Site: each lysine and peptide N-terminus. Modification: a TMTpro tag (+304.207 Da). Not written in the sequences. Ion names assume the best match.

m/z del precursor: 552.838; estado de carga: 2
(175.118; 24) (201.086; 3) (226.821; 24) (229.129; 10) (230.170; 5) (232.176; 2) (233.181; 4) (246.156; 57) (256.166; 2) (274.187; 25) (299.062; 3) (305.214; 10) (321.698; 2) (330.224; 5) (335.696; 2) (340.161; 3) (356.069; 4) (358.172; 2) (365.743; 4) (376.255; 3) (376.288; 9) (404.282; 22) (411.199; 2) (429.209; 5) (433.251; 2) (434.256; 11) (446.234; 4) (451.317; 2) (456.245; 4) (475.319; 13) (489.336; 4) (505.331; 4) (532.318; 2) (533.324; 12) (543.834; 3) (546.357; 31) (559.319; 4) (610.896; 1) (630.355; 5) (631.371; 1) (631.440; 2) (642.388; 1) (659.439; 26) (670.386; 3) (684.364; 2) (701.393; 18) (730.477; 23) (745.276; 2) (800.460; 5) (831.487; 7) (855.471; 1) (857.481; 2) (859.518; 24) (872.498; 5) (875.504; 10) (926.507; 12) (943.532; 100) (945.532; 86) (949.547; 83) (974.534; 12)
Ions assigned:
175.118  y1+
246.156  y2+
446.234  y4+
559.319  y5+
630.355  y6+
701.393  y7+
404.282  b1+
475.319  b2+
546.357  b3+
659.439  b4+
730.477  b5+
859.518  b6+
229.129  y2-NH3+
358.172  y3-NH3+
429.209  y4-NH3+
684.364  y7-NH3+
376.288  a1+
543.834  precursor-H2O++
256.166  internal-AAL
305.214  intact tag
Leading candidate: VAALAEAR - 0.99
Mods: only the fixed ones
Explained intensity: 39%
Cleavages seen: 7 of 7
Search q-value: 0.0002

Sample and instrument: Digested with trypsin. These spectra were measured on Orbitrap Fusion Lumos.